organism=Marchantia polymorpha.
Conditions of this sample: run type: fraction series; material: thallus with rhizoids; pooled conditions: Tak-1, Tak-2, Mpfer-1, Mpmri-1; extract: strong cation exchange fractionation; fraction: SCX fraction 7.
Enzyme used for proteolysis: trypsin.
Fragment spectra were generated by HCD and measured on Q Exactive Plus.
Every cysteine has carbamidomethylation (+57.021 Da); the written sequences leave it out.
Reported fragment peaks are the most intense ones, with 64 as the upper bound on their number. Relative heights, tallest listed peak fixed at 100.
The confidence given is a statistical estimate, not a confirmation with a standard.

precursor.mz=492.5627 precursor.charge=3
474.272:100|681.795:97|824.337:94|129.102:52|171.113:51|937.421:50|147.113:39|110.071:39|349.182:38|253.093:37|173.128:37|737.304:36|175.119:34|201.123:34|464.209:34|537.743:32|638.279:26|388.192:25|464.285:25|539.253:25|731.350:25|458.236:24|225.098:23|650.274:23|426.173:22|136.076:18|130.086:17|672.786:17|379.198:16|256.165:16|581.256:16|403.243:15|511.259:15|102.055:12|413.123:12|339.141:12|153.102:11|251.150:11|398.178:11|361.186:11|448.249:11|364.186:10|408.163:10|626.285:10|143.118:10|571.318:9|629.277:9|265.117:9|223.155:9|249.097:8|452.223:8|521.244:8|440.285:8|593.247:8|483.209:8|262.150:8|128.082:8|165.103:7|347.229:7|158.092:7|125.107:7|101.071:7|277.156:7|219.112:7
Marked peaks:
- Imm-E, 102.055
- Imm-H, 110.071
- y1-NH3, 158.092
- a2, 173.128
- y1, 175.119
- b2, 201.123
- int HL-CO, 223.155
- int SH, 225.098
- int HL, 251.150
- y2, 262.150
- int NSH, 339.141
- y3, 349.182
- b7-H2O^2, 361.186
- int SNSH, 426.173
- int NSHL, 452.223
- y4, 464.209
- a5, 511.259
- b5-H2O, 521.244
- y10^2, 537.743
- b5, 539.253
- y11^2, 581.256
- y5, 593.247
- y12-H2O^2, 629.277
- y12^2, 638.279
- y6, 650.274
- y13-H2O^2, 672.786
- y13^2, 681.795
- y7, 737.304
- y8, 824.337
- y9, 937.421
Top hit: LSNSHLSSGEDSSR - 99%
Modifications: none; Explained intensity: 55%; Bonds covered: 13 of 13; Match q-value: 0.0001; Order taken from the database: none